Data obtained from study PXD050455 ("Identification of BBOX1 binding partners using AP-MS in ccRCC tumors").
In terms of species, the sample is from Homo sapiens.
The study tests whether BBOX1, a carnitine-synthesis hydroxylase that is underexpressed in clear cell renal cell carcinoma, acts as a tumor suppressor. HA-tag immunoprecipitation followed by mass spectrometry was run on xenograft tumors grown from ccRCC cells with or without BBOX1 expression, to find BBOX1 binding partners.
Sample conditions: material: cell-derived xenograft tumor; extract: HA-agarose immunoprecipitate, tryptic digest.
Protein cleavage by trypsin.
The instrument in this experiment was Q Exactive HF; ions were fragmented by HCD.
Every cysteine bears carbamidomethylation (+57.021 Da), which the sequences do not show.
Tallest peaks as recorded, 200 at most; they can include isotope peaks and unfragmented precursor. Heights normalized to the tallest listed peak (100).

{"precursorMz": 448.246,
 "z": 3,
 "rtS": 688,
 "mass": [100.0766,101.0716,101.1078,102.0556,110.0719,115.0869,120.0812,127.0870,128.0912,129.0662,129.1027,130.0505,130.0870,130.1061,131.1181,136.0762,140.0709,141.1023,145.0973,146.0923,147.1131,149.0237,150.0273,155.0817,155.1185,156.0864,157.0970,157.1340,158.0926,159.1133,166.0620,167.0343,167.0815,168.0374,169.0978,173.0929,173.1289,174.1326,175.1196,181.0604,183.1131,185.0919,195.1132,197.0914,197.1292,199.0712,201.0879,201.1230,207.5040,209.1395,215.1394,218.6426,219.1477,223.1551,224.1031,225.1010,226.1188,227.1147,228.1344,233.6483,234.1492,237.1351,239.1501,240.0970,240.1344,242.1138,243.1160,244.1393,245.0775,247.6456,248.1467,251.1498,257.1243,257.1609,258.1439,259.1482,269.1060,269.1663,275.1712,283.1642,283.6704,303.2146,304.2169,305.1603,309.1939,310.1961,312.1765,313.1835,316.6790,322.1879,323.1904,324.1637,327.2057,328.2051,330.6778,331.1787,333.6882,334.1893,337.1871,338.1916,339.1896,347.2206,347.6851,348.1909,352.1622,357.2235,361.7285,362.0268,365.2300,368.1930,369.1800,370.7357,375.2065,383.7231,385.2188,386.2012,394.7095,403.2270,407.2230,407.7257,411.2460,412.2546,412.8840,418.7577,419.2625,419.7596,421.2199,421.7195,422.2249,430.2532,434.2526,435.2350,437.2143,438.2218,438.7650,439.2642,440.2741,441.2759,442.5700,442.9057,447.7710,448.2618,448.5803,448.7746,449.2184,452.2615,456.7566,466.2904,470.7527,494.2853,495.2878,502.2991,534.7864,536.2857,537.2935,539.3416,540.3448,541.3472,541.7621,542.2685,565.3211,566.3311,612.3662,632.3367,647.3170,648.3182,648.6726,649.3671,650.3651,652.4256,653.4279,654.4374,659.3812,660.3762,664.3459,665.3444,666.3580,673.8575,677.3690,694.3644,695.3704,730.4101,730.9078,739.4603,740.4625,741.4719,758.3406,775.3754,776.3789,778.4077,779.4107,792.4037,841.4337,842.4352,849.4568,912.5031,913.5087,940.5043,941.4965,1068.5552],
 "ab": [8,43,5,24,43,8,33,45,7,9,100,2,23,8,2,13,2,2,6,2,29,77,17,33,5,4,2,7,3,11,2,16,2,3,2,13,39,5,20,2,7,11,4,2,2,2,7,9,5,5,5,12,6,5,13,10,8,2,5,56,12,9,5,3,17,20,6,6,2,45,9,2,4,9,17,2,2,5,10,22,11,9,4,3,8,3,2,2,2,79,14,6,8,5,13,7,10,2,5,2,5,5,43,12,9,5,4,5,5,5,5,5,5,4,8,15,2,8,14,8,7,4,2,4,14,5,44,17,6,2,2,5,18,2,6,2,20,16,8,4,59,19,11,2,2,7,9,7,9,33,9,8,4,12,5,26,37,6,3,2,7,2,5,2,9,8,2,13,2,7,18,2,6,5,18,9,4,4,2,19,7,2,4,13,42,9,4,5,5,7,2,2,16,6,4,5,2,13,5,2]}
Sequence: SRIHAEFVQQK [0.99]
Modifications: none | Elemental formula: C59H95N19O17 | Protein's organism: Homo sapiens | Measured neutral mass: 1341.716 Da | Residues whose order the peaks leave open: S1-R2
Fragment annotation: 101.0716 is Imm-Q; 101.1078 is Imm-K; 102.0556 is Imm-E; 110.0719 is Imm-H; 120.0812 is Imm-F; 129.1027 is y1-H2O; 130.0870 is y1-NH3; 130.1061 is y1-H2O isotope; 147.1131 is y1; 227.1147 is b2-NH3; 244.1393 is b2; 247.6456 is b4++; 248.1467 is b4++ isotope; 257.1609 is y2-H2O; 258.1439 is y2-NH3; 259.1482 is y2-NH3 isotope; 275.1712 is y2; 283.1642 is b5++; 322.1879 is internal-IHA; 323.1904 is internal-IHA isotope; 347.6851 is b6++; 357.2235 is b3; 385.2188 is y3-H2O; 386.2012 is y3-NH3; 403.2270 is y3; 421.2199 is b7++; 421.7195 is b7++ isotope; 422.2249 is b7++ 2nd isotope; 442.5700 is parent-NH3+++; 442.9057 is parent-NH3+++ isotope; 466.2904 is a4; 470.7527 is b8++; 494.2853 is b4; 495.2878 is b4 isotope; 502.2991 is y4; 534.7864 is b9++; 565.3211 is b5; 632.3367 is y5-NH3; 649.3671 is y5; 650.3651 is y5 isotope; 694.3644 is b6; 695.3704 is b6 isotope; 778.4077 is y6; 779.4107 is y6 isotope; 841.4337 is b7; 842.4352 is b7 isotope; 912.5031 is a8; 913.5087 is a8 isotope; 940.5043 is b8; 1068.5552 is b9